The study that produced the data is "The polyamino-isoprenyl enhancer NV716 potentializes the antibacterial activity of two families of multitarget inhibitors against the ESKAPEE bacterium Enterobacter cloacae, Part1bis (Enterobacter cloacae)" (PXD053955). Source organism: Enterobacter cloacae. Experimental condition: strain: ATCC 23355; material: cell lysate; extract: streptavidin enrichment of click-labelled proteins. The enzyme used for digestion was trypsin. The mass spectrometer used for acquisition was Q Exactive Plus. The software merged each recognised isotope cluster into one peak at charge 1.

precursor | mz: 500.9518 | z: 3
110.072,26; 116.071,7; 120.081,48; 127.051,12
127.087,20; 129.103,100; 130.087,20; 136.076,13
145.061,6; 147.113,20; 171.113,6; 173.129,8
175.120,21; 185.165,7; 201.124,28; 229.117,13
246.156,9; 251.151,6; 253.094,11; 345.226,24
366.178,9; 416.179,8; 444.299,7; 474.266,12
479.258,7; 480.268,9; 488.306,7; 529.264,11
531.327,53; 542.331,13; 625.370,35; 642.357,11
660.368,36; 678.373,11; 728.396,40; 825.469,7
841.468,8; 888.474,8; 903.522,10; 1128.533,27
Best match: KTVNVADIESVVAR (0.99)
Modified residues: none
Explained intensity: 33%
Measured neutral mass: 1499.834 Da
Peak labels: {"y1 +R": 175.12, "y2 +A": 246.16, "y3 +V": 345.23, "y4 +V": 444.30, "y5 +S": 531.33, "y6 +E": 660.37, "y8 +DI": 888.47, "y9++ +A": 480.27, "b5": 542.33, "b7 +AD": 728.40, "y6-H2O": 642.36, "y13-NH3++": 678.37}